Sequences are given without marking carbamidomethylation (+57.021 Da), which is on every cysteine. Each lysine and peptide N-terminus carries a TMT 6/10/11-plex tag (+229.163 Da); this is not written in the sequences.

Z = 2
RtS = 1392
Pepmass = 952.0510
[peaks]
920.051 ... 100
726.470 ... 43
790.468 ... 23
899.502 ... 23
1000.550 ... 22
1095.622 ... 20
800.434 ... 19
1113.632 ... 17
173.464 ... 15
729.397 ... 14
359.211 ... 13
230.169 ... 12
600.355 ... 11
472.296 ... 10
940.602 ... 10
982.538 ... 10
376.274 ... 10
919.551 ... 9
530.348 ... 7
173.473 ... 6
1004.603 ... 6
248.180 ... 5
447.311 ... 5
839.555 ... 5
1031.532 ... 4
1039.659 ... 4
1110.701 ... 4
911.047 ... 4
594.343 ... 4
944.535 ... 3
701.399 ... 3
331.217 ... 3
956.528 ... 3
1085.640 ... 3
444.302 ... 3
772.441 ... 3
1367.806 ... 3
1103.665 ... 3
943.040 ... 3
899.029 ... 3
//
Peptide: EIQEAVTIPVM(ox)AK
Match probability: 0.99
PTMs: oxidation on M11; Molecular formula: C79[13C]8H149N17[15N]2O25S; Backbone bonds with an ion: 11 of 12; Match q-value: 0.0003; Taxon: Chaetomium thermophilum
Annotated peaks: 920.051 precursor-CH4SO^2+ | 726.470 y5-CH4SO | 790.468 y5 | 899.502 b6 | 1000.550 b7 | 1095.622 b8-H2O | 800.434 b5 | 1113.632 b8 | 729.397 b4 | 359.211 b1 | 230.169 cleaved tag | 600.355 b3 | 472.296 b2 | 940.602 y7-CH4SO | 982.538 b7-H2O | 376.274 y1 | 530.348 y3-CH4SO | 1004.603 y7 | 447.311 y2 | 839.555 y6-CH4SO | 1110.701 y9-CH4SO | 594.343 y3 | 701.399 a4 | 331.217 a1 | 1085.640 a8 | 444.302 a2 | 772.441 a5 | 1367.806 y11-CH4SO | 1103.665 y8 | 943.040 precursor-H2O^2+

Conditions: The sample originates from Thermochaetoides thermophila. Sample conditions: strain: CGMCC 3.17990; material: mycelium; medium: CCM medium; time: 3 days growth; temperature: 30, 50 and 55 °C mixed in one TMT set; fraction: 1. The protease here was trypsin. The mass spectrometer used was Q Exactive Plus, with HCD as the fragmentation method.